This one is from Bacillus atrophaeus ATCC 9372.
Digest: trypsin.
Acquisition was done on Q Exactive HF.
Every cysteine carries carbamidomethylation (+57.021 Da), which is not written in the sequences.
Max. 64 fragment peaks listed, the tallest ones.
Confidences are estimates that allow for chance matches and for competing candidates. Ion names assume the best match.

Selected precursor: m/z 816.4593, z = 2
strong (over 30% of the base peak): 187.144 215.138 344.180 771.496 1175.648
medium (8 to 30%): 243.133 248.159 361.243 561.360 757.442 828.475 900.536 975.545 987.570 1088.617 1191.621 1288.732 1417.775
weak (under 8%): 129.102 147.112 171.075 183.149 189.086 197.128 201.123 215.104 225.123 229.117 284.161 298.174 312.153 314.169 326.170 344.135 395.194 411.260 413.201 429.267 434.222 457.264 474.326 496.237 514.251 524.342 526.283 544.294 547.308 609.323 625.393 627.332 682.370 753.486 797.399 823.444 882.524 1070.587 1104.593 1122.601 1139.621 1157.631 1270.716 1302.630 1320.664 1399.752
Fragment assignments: 147.11: y1 +K, 248.16: y2 +T, 361.24: y3 +L, 474.33: y4 +L, 561.36: y5 +S, 771.50: y7 +PI, 900.54: y8 +E, 987.57: y9 +S, 1088.62: y10 +T, 1175.65: y11 +S, 1288.73: y12 +L, 1417.78: y13 +E, 215.14: b2 +TI, 344.18: b3 +E, 457.26: b4 +L, 544.29: b5 +S, 129.10: y1-H2O, 753.49: y7-H2O, 882.52: y8-H2O, 1157.63: y11-H2O, 1270.72: y12-H2O, 1399.75: y13-H2O, 197.13: b2-H2O, 326.17: b3-H2O, 526.28: b5-H2O, 627.33: b6-H2O, 187.14: a2, 429.27: a4, 171.08: ST-H2O internal, 189.09: ST internal, 201.12: LS internal, 225.12: IE-H2O internal, 243.13: IE internal, 298.17: PIS internal, 411.26: PISL internal, 524.34: PISLL internal, 625.39: PISLLT internal
Best hit: TIELSTSEPISLLTK
Estimated probability: 99%
PTMs: none; Formula: C72H126N16O26; Calculated monoisotopic mass: 1630.9029 Da; Precursor error: +0.7 ppm; Matched intensity: 79%; Bonds covered: 12 of 14; From protein: serine-type D-Ala-D-Ala carboxypeptidase (BATR1942_10020, A0ABM5LYH5); Protein positions: 304-318; Measured neutral mass: 1630.904 Da; Residues whose order the peaks leave open: T1-I2, P9-I10
Likely also present: VDVESEFAPIIGTEK, charge 2, m/z 817.42; its peaks: 215.10: b2, 314.17: b3, 434.22: y4, 547.31: y5, 757.44: y7, 828.48: y8, 975.55: y9, 1104.59: y10, 1191.62: y11, 1320.66: y12